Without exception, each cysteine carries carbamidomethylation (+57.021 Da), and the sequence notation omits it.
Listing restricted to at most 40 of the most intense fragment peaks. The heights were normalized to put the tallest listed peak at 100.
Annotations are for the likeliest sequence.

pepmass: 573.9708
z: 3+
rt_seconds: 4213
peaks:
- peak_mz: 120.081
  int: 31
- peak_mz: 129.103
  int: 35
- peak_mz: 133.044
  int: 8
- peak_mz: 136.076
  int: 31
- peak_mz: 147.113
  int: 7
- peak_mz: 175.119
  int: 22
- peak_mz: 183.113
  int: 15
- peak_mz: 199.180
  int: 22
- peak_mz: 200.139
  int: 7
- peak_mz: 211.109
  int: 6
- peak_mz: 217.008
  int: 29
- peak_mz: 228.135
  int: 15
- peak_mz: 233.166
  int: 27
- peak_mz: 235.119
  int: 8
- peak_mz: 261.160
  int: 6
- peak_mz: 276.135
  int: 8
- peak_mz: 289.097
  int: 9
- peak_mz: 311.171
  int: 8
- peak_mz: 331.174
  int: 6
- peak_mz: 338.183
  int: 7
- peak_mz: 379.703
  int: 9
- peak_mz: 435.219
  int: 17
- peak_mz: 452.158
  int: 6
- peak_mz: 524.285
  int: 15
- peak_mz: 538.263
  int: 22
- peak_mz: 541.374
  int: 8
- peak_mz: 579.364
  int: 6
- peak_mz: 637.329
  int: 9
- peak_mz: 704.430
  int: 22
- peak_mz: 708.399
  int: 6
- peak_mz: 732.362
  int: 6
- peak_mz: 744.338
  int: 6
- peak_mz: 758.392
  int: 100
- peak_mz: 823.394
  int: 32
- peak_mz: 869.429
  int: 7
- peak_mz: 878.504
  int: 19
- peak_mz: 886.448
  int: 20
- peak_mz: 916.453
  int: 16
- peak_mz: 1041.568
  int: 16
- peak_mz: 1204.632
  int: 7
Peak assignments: imm. F at 120.081, y1-H2O at 129.103, imm. Y at 136.076, y1 at 147.113, b2-NH3 at 183.113, b2 at 200.139, b8 2+ at 379.703, y4-NH3 at 435.219, b8 at 758.392
Candidate: KADVSVGTLYAYFASK
Conf.: about even
Measured neutral mass: 1718.891 Da

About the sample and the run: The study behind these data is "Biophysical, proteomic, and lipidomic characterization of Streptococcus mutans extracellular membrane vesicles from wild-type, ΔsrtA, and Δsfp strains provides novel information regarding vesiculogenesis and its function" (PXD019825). The sample was obtained from Streptococcus mutans serotype C. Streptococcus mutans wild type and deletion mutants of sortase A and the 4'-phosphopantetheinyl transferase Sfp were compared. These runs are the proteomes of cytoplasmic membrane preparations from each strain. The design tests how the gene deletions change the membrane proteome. Sample details: material: cytoplasmic membrane; medium: Terleckyj defined medium; genotype: sfp deletion. The protease used was trypsin. Data were collected on Q Exactive HF.